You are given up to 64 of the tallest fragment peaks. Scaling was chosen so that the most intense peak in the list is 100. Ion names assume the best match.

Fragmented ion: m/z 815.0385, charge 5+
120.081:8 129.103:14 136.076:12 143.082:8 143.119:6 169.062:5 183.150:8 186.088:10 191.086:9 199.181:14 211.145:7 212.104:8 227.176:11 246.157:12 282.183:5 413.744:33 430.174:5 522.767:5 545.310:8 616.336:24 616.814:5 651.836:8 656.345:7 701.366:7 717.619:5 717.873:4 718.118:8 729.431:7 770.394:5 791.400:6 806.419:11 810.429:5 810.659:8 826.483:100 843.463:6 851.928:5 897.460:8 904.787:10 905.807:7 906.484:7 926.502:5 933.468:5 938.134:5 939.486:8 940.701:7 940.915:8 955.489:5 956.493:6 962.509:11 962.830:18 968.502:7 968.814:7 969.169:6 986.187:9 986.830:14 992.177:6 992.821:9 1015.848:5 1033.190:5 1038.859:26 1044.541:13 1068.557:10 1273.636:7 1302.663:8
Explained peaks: 246.157 = y2 +AR | 545.310 = y5 +LAD | 729.431 = y7 +LA | 826.483 = y8 +P | 413.744 = y8++ | 227.176 = b2 +II | 843.463 = b16++ | 905.807 = b25+++ | 939.486 = b26+++ +T | 968.502 = b27+++ +S | 992.177 = b28+++ +A | 1015.848 = b29+++ +A | 955.489 = y19-NH3++ | 199.181 = a2 | 143.082 = int. AA | 183.150 = int. IP-CO | 211.145 = int. IP | 282.183 = int. PLA | 120.081 = Imm-F
First choice: IIEAVGDRLGFASEKVFVNVHDFGNTSAASIPLALADAR (probable)
Modified residues: none
Elemental formula: C182H288N50O56
Precursor error: +8.2 ppm
Bonds covered: 11 of 38
Measured neutral mass: 4070.156 Da

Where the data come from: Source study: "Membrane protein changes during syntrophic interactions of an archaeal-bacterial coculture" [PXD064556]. Species in the dataset: Nitratidesulfovibrio vulgaris str. Hildenborough and Methanococcus maripaludis S2. Stationary-phase cells pelleted, washed, sonicated in Tris; 100 µg protein reduced, alkylated and trypsin-digested by protein aggregation capture; peptides analysed by EASY nanoLC1000 with Orbitrap Exploris 480 MS/MS, label-free. Experimental condition: material: whole cells; medium: CCMA medium, anaerobic, 37 °C; time: stationary phase. Protein cleavage by trypsin. MS/MS on Orbitrap Exploris 480, fragmentation by HCD.